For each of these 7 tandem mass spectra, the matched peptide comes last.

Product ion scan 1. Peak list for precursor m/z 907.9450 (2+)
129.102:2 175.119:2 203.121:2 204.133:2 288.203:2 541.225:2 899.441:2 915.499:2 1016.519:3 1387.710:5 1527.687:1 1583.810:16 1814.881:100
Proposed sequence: [Acetyl]-AAQDNTRPLQTC[Carbamidomethyl]ELR - strong
Peak annotations:
175.119	y1
288.203	y2
1016.519	y8
1387.710	y11
1527.687	b13
1814.881	p

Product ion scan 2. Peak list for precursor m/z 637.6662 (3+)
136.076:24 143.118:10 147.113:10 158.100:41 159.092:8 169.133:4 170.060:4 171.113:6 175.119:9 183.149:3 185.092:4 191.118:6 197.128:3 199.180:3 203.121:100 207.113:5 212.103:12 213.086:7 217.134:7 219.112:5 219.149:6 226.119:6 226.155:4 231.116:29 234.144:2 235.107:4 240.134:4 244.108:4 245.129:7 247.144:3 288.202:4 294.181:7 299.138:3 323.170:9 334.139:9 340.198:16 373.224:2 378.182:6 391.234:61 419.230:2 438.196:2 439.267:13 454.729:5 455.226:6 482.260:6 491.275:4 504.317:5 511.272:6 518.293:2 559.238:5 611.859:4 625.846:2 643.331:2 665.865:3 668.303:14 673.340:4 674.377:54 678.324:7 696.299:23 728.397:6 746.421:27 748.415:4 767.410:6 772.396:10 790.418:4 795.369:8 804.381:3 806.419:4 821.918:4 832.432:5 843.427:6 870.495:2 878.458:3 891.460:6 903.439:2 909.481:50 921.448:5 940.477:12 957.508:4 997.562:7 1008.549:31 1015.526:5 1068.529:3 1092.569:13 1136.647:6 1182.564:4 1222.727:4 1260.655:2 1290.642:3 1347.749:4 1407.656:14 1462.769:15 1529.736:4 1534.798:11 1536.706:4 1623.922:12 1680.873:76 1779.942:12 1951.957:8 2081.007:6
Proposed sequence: MVFADPNKVYAGNLPFK - very strong
Peak annotations:
136.076	immonium Y
147.113	y1
185.092	int. DP-CO
191.118	int. FA-CO
203.121	a2
207.113	int. YA-CO
212.103	int. PN
213.086	int. DP
217.134	int. PF-CO
219.112	int. FA
219.149	int. VF-CO
231.116	b2
235.107	int. YA
245.129	int. PF
247.144	int. VF
294.181	y2
334.139	int. FAD
340.198	int. PNK
373.224	y3-H2O
378.182	b3
391.234	y3
439.267	int. PNKV
455.226	int. DPNK
504.317	y4
625.846	y11++
665.865	y12-NH3++
674.377	y12++
746.421	y7
767.410	y14++
832.432	y15-NH3++
903.439	b8
909.481	y8
1008.549	y9
1136.647	y10
1347.749	y12
1462.769	y13
1680.873	y15
1779.942	y16

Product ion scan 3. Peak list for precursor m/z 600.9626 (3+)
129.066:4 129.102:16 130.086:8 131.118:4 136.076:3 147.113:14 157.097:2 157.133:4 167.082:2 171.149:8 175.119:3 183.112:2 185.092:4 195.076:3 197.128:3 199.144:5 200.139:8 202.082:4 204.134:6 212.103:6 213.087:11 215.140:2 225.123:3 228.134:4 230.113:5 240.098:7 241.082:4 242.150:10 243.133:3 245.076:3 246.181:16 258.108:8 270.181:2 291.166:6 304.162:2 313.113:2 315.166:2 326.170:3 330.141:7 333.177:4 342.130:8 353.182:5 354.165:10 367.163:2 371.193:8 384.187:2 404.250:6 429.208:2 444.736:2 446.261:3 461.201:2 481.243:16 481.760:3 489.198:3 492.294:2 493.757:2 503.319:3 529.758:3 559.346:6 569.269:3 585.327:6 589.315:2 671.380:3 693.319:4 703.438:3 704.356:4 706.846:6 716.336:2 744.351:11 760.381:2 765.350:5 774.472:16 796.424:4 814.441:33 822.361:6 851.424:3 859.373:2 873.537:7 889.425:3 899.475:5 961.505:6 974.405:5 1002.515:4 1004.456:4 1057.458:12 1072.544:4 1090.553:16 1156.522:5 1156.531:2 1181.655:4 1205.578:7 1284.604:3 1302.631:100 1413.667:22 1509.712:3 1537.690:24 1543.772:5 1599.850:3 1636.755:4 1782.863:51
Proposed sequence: QELQPDEFPDRAEVK - very strong
Peak annotations:
129.102	y1-H2O
130.086	y1-NH3
147.113	y1
185.092	int. PD-CO
213.087	int. PD
215.140	int. EL-CO
225.123	int. EL-H2O
230.113	a2
240.098	b2-H2O
241.082	b2-NH3
242.150	int. LQ
243.133	int. EL
245.076	int. DE
246.181	y2
258.108	b2
342.130	int. PDE
353.182	b3-H2O
354.165	b3-NH3
371.193	b3
446.261	y4
481.243	b4-H2O
489.198	int. PDEF
569.269	int. PDRAE
693.319	b6-H2O
706.846	y12-H2O++
796.424	y7-H2O
814.441	y7
822.361	b7-H2O
961.505	y8
1072.544	y9-H2O
1090.553	y9
1205.578	y10
1302.631	y11
1413.667	y12-NH3
1537.690	b13-H2O
1543.772	y13
1636.755	b14-H2O

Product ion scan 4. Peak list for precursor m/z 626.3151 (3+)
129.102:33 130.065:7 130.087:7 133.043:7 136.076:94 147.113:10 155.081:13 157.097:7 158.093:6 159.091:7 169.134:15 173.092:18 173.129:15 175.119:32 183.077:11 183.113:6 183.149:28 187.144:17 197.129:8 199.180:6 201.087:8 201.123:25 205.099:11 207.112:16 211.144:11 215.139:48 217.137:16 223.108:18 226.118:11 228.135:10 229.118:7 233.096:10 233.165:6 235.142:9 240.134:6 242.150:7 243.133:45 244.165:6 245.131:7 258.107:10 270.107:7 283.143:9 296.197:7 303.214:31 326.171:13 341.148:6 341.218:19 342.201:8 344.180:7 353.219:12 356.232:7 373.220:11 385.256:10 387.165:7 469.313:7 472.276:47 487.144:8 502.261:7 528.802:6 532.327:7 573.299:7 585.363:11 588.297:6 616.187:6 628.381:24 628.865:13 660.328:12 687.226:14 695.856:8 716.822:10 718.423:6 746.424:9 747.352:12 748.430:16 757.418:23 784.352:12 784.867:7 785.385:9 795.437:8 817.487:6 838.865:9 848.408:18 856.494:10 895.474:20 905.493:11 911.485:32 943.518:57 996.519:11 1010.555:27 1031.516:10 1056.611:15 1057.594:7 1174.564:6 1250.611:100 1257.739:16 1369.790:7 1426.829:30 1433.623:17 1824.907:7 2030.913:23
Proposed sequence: IMETILQEATSSAEPTR - strong
Peak annotations:
158.093	y1-NH3
175.119	y1
217.137	a2
245.131	b2
373.220	y3
502.261	y4
573.299	y5
588.297	b5
660.328	y6
747.352	y7
848.408	y8

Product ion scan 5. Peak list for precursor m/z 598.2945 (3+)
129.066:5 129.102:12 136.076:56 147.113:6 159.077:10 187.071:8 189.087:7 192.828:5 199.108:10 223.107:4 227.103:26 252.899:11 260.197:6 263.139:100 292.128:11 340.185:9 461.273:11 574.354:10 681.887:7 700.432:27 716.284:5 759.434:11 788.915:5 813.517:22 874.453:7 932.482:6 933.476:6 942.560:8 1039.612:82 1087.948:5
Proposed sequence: DAYQAAGELDNALNSIK - strong
Peak annotations:
129.102	y1-H2O
136.076	immonium Y
147.113	y1
159.077	a2
187.071	b2
260.197	y2
461.273	y4
574.354	y5
759.434	y7
874.453	y8

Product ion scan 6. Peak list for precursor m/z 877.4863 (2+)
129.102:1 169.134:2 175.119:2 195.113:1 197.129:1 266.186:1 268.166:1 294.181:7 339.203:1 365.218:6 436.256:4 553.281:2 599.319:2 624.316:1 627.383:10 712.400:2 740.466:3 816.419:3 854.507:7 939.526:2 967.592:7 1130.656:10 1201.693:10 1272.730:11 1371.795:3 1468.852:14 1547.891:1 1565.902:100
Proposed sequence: GMPPVAAYLNIPEIIR - very strong
Peak annotations:
169.134	int. PV-CO
175.119	y1
195.113	int. PP
197.129	int. PV
268.166	int. PVA
294.181	int. PPV
339.203	int. PVAA
365.218	int. PPVA
436.256	int. PPVAA
553.281	b6
599.319	int. PPVAAY
624.316	b7
627.383	y5
740.466	y6
854.507	y7
967.592	y8
1130.656	y9
1201.693	y10
1272.730	y11
1371.795	y12
1468.852	y13
1547.891	y14-H2O
1565.902	y14

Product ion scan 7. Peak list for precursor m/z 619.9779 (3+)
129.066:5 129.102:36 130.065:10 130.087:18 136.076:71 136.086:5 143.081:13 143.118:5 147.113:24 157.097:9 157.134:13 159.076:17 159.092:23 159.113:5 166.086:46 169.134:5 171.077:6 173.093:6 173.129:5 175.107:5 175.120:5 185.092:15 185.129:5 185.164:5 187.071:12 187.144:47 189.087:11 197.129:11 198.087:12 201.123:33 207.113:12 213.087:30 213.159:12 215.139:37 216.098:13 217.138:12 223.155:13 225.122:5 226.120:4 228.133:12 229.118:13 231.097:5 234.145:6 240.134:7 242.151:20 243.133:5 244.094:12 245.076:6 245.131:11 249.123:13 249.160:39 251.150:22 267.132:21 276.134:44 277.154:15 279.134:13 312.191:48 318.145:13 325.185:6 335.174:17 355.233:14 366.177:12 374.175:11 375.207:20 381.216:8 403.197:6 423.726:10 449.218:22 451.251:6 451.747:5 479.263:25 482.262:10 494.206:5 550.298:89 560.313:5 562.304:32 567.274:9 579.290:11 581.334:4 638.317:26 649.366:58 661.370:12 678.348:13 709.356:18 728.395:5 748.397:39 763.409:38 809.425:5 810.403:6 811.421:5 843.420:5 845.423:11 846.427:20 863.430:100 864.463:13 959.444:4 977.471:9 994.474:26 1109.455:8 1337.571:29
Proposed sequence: HLDLAVNTMDSVLNGMK - very strong
Peak annotations:
129.102	y1-H2O
130.087	y1-NH3
147.113	y1
223.155	a2
240.134	b4++
251.150	b2
318.145	y3-NH3
325.185	b6++
335.174	y3
366.177	b3
423.726	b8-H2O++
449.218	y4
479.263	b4
550.298	b5
562.304	y5
649.366	b6
661.370	y6
748.397	y7
763.409	b7
845.423	y8-H2O
863.430	y8
864.463	b8
994.474	y9

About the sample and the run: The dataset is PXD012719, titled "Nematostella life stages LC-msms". Taxonomy: Nematostella vectensis. The digest was prepared with trypsin. The instrument was Q Exactive. Note that fragments of known charge are reported as if singly charged.